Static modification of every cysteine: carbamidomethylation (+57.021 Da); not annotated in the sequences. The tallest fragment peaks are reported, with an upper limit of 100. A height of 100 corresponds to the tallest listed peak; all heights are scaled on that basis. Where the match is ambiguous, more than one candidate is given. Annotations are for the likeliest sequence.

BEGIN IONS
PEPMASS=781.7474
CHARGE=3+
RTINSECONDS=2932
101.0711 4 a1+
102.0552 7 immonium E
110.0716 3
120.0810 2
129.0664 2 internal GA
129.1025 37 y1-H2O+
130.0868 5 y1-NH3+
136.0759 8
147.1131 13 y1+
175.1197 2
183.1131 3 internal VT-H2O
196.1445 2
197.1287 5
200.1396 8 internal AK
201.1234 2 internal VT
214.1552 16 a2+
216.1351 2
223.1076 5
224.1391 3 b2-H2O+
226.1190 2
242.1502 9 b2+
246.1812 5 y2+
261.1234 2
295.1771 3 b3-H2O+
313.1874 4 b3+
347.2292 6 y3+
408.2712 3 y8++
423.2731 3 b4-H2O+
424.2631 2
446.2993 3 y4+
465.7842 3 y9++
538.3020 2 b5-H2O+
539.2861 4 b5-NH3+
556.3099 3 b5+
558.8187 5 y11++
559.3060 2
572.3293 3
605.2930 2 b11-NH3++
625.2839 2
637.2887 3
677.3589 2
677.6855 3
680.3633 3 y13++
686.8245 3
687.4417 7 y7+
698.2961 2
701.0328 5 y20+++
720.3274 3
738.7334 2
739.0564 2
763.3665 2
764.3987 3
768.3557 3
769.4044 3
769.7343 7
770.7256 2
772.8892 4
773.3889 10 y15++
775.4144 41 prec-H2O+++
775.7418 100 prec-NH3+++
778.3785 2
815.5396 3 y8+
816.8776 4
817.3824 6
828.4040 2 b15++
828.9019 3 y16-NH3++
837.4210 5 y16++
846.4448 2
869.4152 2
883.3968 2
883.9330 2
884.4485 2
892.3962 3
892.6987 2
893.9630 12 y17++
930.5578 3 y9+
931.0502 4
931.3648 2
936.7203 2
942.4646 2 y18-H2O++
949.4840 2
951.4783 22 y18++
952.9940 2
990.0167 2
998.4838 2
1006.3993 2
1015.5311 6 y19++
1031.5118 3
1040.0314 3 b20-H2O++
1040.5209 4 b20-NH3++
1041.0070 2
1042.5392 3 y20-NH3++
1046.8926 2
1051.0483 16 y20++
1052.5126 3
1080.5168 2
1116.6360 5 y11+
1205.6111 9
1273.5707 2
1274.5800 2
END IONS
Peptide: QIAKN[+0.9840]LQGENEGEDKGAIVTVK picked at isotope +1
Confidence in the match: strong, 90%
Could also be: none
Formula: C99H168N28O37; Calculated mass: 2341.2125 Da; Observed mass: 2342.220 Da (M+1 peak)

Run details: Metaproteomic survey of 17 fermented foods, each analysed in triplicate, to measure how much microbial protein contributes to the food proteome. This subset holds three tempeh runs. Sample details: material: tempeh; extract: SDS lysate, S-Trap tryptic peptides. Digested with trypsin. Which instrument and fragmentation? Orbitrap Exploris 480 and HCD.